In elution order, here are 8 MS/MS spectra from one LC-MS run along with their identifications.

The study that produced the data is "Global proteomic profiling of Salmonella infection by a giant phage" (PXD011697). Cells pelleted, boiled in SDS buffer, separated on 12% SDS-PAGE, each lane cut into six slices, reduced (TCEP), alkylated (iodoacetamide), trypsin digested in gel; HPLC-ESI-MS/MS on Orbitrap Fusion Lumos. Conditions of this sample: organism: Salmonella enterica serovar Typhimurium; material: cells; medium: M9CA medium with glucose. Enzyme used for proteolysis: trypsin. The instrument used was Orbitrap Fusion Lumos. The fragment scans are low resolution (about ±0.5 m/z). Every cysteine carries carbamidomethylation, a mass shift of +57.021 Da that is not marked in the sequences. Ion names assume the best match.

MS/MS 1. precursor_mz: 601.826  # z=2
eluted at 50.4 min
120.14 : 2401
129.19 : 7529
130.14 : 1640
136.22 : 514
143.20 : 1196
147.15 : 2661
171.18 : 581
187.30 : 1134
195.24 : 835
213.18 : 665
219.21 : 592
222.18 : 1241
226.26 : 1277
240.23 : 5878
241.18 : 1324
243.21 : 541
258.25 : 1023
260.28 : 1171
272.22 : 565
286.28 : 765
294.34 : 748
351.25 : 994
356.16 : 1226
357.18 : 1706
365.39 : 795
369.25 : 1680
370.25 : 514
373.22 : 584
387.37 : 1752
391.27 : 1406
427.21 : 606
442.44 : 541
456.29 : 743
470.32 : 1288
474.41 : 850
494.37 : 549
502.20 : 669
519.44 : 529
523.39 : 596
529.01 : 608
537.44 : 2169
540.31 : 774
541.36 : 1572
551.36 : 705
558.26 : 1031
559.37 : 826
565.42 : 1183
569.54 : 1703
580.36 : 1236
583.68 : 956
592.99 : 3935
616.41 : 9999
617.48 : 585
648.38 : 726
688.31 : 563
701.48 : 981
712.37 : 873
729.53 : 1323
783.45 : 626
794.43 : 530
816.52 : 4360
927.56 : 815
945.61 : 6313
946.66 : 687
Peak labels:
  147.15 y1
  260.28 y2
  391.27 y3
  519.44 y4
  616.41 y5
  729.53 y6
  365.39 y6^2
  816.52 y7
  945.61 y8
  537.44 y9^2
  258.25 b2
  387.37 b3
  474.41 b4
  129.19 y1-H2O
  243.21 y2-NH3
  373.22 y3-H2O
  927.56 y8-H2O
  240.23 b2-H2O
  369.25 b3-H2O
  456.29 b4-H2O
  794.43 b7-H2O
  592.99 prec-H2O^2
  617.48 y5 iso1
  946.66 y8 iso1
Likeliest peptide: EKESLPQMLK
How sure: high
Modified residues: none

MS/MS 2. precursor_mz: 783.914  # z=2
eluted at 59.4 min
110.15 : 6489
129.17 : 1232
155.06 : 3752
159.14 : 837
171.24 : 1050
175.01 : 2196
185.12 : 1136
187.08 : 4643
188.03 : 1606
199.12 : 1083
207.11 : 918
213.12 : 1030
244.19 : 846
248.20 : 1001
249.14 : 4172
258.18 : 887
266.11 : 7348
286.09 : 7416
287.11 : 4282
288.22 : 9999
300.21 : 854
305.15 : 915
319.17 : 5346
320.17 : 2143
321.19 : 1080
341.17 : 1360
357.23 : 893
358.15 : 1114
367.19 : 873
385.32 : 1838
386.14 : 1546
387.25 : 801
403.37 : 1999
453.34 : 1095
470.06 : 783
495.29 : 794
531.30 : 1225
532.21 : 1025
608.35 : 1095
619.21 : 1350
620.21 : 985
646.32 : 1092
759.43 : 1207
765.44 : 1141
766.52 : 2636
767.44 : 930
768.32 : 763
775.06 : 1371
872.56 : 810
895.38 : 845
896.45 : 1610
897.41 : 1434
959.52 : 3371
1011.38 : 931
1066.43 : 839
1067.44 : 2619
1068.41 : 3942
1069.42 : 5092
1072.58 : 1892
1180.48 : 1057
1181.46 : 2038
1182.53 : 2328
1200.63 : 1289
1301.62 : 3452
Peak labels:
  175.01 y1
  288.22 y2
  646.32 y5
  759.43 y6
  872.56 y7
  959.52 y8
  1072.58 y9
  1200.63 y10
  1301.62 y11
  266.11 b2
  367.19 b3
  495.29 b4
  608.35 b5
  249.14 b2-NH3
  775.06 prec-H2O^2
Likeliest peptide: HQTQLSLLQDDIR
How sure: high
Modified residues: none

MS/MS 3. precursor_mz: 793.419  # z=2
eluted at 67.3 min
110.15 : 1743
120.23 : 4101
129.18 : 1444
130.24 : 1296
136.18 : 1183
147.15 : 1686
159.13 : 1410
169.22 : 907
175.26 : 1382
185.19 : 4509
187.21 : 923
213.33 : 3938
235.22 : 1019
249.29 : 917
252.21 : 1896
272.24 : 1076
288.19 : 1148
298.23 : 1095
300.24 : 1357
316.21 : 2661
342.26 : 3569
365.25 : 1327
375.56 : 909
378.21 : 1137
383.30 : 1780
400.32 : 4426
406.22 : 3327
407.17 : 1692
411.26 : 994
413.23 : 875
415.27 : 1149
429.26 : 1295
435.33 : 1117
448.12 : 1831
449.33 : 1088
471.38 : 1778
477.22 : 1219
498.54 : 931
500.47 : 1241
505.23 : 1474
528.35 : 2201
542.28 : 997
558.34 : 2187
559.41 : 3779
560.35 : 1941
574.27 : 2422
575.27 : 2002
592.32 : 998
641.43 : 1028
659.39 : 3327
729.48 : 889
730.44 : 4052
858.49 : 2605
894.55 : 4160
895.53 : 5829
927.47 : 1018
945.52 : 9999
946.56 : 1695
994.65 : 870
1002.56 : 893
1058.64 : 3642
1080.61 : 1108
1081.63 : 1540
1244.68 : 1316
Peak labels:
  175.26 y1
  400.32 y3
  471.38 y4
  558.34 y5
  659.39 y6
  730.44 y7
  858.49 y8
  945.52 y9
  1058.64 y10
  1244.68 y11
  213.33 b2
  342.26 b3
  528.35 b4
  641.43 b5
  383.30 y3-NH3
  185.19 a2
  927.47 b8 or y9-H2O
  159.13 W immonium
  946.56 y9 iso1
Likeliest peptide: LVEWLSQATSAPQR
How sure: high
Modified residues: none

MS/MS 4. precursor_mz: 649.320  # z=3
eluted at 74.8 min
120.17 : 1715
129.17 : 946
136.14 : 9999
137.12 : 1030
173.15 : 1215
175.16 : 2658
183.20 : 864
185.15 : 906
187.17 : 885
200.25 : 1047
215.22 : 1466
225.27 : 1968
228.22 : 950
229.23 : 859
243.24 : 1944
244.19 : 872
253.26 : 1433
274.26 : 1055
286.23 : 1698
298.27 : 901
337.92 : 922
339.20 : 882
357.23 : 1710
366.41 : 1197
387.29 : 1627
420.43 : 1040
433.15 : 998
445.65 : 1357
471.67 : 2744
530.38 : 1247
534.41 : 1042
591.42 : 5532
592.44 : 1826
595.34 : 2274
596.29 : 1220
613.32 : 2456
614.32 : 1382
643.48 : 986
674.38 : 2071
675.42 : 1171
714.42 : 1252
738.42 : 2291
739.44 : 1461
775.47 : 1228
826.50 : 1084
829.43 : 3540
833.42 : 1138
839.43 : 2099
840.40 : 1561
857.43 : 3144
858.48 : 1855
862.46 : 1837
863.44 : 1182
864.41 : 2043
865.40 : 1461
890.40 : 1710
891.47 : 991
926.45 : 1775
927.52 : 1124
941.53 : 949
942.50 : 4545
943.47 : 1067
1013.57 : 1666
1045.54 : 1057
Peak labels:
  175.16 y1
  274.26 y2
  387.29 y3
  534.41 y4
  591.42 y5
  738.42 y6
  839.43 y7
  926.45 y8
  613.32 b6
  857.43 b8
  595.34 b6-H2O
  183.20 a2
  420.43 y7^2 or b8-H2O^2
  643.48 prec-H2O^3
  120.17 F immonium
  136.14 Y immonium
  592.44 y5 iso1
  858.48 b8 iso1
  927.52 y8 iso1
Likeliest peptide: LPNNSSPFYSTM(ox)GFLVR
How sure: high
Modified residues: oxidation on M12

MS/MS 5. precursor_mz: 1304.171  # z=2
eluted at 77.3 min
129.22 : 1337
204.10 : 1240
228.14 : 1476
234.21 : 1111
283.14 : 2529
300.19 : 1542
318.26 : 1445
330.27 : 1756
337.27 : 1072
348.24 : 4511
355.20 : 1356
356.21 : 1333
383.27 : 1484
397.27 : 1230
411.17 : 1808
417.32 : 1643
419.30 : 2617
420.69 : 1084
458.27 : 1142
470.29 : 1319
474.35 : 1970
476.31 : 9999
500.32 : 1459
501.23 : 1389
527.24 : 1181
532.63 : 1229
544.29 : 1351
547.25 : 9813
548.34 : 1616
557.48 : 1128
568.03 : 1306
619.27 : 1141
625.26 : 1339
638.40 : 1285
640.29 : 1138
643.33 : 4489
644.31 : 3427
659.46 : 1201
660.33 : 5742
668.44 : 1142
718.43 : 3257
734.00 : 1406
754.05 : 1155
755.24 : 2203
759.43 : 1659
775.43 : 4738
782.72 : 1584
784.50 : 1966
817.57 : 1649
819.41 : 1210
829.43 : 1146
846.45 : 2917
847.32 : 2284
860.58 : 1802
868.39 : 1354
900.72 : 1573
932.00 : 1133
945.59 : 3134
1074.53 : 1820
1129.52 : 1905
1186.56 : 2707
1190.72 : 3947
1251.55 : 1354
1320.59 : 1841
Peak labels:
  204.10 y2
  348.24 y4
  419.30 y5
  476.31 y6
  547.25 y7
  660.33 y8
  759.43 y9
  1129.52 y12
  1186.56 y13
  1190.72 y24^2
  228.14 b2
  638.40 b6
  775.43 b7
  846.45 b8
  945.59 b9
  1074.53 b10
  1320.59 b12
  129.22 y1-H2O
  330.27 y4-H2O
  458.27 y6-H2O
  643.33 y8-NH3
  829.43 b8-NH3
  548.34 y7 iso1
Likeliest peptide: LNPGQQHAVEFVTGPCLVLAGAGSGK
How sure: high
Modified residues: only the fixed ones

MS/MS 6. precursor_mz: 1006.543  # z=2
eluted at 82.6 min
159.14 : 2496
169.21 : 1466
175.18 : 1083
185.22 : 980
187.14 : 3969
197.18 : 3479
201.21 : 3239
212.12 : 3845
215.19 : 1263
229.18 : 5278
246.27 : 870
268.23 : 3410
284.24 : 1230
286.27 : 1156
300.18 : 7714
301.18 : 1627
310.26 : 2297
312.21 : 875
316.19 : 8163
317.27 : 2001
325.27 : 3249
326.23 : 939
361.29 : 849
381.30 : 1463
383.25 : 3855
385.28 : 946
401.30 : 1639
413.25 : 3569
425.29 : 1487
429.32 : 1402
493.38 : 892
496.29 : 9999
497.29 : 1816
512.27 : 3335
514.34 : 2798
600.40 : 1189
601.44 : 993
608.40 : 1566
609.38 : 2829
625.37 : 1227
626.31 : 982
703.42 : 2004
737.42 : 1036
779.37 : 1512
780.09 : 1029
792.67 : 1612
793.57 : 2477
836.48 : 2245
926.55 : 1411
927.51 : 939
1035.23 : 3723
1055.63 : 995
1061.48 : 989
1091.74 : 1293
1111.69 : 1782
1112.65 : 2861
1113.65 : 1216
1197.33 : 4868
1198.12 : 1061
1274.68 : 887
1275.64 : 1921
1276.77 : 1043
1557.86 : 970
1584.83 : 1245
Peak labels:
  175.18 y1
  246.27 y2
  600.40 y6
  926.55 y10
  1111.69 y13
  1274.68 y14
  792.67 y17^2
  187.14 b2
  316.19 b3
  429.32 b4
  625.37 b6
  229.18 y2-NH3
  169.21 b2-H2O
  159.14 a2
  401.30 a4
  927.51 y10 iso1
Likeliest peptide: SVEIPVIYGGAGGPDLAAVAR
How sure: high
Modified residues: none

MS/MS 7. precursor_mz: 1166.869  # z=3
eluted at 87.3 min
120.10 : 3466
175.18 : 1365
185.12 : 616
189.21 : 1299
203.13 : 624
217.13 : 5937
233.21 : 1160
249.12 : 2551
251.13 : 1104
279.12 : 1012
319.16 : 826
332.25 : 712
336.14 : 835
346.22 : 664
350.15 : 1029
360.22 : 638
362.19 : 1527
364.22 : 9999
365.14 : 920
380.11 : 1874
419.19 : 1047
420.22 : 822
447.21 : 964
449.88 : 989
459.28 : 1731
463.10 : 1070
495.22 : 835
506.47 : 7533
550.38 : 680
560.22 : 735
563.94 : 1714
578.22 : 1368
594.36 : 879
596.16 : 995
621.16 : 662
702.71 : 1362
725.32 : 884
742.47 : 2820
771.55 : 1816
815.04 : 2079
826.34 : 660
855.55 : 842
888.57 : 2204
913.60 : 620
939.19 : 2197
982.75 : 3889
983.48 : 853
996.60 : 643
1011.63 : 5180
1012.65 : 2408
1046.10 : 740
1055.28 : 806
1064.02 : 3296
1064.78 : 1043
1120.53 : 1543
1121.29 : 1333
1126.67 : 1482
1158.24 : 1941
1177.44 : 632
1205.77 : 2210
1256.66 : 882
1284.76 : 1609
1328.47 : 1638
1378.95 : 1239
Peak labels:
  175.18 y1
  360.22 y3
  459.28 y4
  742.47 y7
  449.88 y8^2
  1011.63 y9
  506.47 y9^2
  1126.67 y10
  563.94 y10^2
  771.55 y13^2
  815.04 y14^2
  888.57 y15^2
  939.19 y16^2
  982.75 y17^2
  1064.02 y18^2
  1177.44 y20^2
  1205.77 y21^2
  1284.76 y23^2
  1328.47 y24^2
  1378.95 y25^2
  1046.10 y28^3
  217.13 b2
  364.22 b3
  495.22 b4
  596.16 b5
  1055.28 y18-H2O^2
  346.22 b3-H2O
  578.22 b5-H2O
  725.32 b6-H2O
  826.34 b7-H2O
  189.21 a2
  336.14 a3
  1120.53 y19^2 or b20-H2O^2
  120.10 F immonium
  365.14 b3 iso1
  1012.65 y9 iso1
Likeliest peptide: SEFMTM(ox)TSGTGLLYSTFSHYDDIRPGEVGQR
How sure: high
Modified residues: oxidation on M6

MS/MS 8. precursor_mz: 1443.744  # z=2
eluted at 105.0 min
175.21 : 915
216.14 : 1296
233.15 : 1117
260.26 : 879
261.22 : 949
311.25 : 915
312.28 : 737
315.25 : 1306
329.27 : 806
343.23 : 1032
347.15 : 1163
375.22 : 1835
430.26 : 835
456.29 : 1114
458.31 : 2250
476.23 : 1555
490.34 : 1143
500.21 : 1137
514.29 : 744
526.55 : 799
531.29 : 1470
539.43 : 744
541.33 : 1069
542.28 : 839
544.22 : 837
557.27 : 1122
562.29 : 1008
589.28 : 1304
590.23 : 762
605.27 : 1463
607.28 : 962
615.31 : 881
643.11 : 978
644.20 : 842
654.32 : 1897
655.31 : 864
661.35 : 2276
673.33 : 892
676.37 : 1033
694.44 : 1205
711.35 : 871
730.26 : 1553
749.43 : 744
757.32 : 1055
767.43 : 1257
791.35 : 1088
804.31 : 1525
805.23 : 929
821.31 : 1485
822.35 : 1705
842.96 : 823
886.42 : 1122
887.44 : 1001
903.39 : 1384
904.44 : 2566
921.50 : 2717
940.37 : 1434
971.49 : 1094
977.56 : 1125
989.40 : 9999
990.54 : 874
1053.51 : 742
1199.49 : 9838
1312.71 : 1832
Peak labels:
  260.26 y2
  490.34 y4
  605.27 y5
  821.31 y7
  989.40 y9
  1199.49 y11
  1312.71 y12
  261.22 b2
  476.23 b4
  607.28 b5
  694.44 b6
  822.35 b7
  921.50 b8
  458.31 b4-H2O
  589.28 b5-H2O
  676.37 b6-H2O
  903.39 b8-H2O
  904.44 b8-NH3
  233.15 a2
  347.15 a3
  375.22 y3 or b3
  804.31 y7-NH3 or b7-H2O
Likeliest peptide: FINTMSQVPTITQLLPLPASEDDDLK
How sure: high
Modified residues: none